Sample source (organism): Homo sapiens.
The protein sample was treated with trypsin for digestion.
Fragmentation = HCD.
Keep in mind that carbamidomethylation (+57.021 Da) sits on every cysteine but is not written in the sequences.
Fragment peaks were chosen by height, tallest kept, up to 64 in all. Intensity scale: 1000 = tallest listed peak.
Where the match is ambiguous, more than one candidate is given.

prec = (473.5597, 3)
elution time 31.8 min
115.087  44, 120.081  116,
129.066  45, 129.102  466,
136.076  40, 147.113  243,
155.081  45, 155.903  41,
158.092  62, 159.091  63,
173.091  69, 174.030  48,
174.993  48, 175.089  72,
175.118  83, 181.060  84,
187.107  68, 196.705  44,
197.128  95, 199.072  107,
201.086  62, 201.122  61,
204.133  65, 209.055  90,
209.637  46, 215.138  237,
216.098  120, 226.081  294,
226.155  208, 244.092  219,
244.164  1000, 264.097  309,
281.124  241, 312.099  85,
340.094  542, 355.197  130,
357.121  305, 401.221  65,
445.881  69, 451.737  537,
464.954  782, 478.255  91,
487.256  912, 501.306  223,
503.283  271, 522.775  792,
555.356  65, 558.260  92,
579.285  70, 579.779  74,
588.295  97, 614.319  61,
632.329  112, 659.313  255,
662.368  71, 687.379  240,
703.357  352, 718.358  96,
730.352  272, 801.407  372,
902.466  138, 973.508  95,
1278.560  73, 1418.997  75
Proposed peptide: ENMAATNWKEPK (0.99)
PTMs: none | Elemental formula: C61H95N17O20S | Share of listed intensity explained: 54% | Cleavages seen: 10 of 11 | From protein: Transformation/transcription domain-associated protein (TRRAP, Q9Y4A5) | Taxon: Homo sapiens | Measured neutral mass: 1417.657 Da
Peak labels:
115.087  44 = unassigned, 120.081  116 = unassigned,
129.066  45 = unassigned, 129.102  466 = y1-18,
136.076  40 = unassigned, 147.113  243 = y1,
155.081  45 = internal AT-18, 155.903  41 = unassigned,
158.092  62 = unassigned, 159.091  63 = imm(W),
173.091  69 = internal AT, 174.030  48 = unassigned,
174.993  48 = unassigned, 175.089  72 = unassigned,
175.118  83 = unassigned, 181.060  84 = unassigned,
187.107  68 = y3^2+, 196.705  44 = unassigned,
197.128  95 = unassigned, 199.072  107 = unassigned,
201.086  62 = unassigned, 201.122  61 = unassigned,
204.133  65 = unassigned, 209.055  90 = unassigned,
209.637  46 = unassigned, 215.138  237 = unassigned,
216.098  120 = a2, 226.081  294 = b2-18,
226.155  208 = y2-18, 244.092  219 = b2,
244.164  1000 = y2, 264.097  309 = unassigned,
281.124  241 = unassigned, 312.099  85 = unassigned,
340.094  542 = unassigned, 355.197  130 = y3-18,
357.121  305 = b3-18, 401.221  65 = y6^2+,
445.881  69 = unassigned, 451.737  537 = y7^2+,
464.954  782 = unassigned, 478.255  91 = y8-18^2+,
487.256  912 = y8^2+, 501.306  223 = y4,
503.283  271 = unassigned, 522.775  792 = y9^2+,
555.356  65 = unassigned, 558.260  92 = unassigned,
579.285  70 = y10-18^2+, 579.779  74 = y10-17^2+,
588.295  97 = y10^2+, 614.319  61 = unassigned,
632.329  112 = unassigned, 659.313  255 = unassigned,
662.368  71 = unassigned, 687.379  240 = y5,
703.357  352 = unassigned, 718.358  96 = unassigned,
730.352  272 = unassigned, 801.407  372 = unassigned,
902.466  138 = y7, 973.508  95 = y8,
1278.560  73 = unassigned, 1418.997  75 = unassigned